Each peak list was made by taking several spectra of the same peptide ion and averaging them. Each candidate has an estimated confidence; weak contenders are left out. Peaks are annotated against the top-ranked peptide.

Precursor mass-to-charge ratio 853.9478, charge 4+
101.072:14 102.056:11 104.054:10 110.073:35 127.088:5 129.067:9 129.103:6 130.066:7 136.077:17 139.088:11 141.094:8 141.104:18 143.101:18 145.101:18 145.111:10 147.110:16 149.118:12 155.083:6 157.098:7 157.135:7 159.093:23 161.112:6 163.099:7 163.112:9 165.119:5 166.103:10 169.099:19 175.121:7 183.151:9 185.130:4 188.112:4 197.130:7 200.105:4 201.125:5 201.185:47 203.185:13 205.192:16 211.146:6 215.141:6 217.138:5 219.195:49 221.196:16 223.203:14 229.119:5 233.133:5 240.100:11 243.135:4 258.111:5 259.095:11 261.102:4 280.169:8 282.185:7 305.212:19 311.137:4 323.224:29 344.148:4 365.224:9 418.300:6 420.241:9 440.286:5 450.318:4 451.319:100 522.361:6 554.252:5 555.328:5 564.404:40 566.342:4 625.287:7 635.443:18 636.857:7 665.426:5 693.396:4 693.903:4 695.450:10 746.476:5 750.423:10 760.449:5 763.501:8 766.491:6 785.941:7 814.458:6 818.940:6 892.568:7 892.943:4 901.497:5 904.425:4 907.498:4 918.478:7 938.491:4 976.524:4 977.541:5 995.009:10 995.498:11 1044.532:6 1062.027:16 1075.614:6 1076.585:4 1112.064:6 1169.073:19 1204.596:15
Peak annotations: y1 +K[iTRAQ8plex] = 451.319 | y2 +I = 564.404 | y3 +A = 635.443 | y4 +Q = 763.501 | y5 +E = 892.568 | y15++ = 938.491 | b13++ = 818.940 | b15++ +AQ = 918.478 | b18++ +GDD = 1062.027 | b20++ +VD = 1169.073 | b21++ +A = 1204.596 | y4-NH3 = 746.476 | b17-H2O++ = 995.498 | int(DAA) = 258.111 | int(IDD) = 344.148 | imm. Q = 101.072 | imm. E = 102.056 | imm. H = 110.073 | intact tag = 305.212
Peptide: [iTRAQ8plex]-Q[Gln->pyro-Glu]VIDDAAAHLSEVAQGDDVDAIEQAIK[iTRAQ8plex]
Confidence in the match: 0.90
Alternatives: nothing close
Mods: an iTRAQ 8-plex tag on the N-terminus, cyclisation to pyroglutamate on Q1 and an iTRAQ 8-plex tag on K27; Monoisotopic mass: 3411.7619 Da; Bond coverage: 11 of 26; Protein's organism: Escherichia coli; Residues the ladder does not order: Q1-E12, A14-Q15, G16-D18, V19-D20

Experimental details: Species sampled: Escherichia coli. The peptide ions were fragmented by HCD.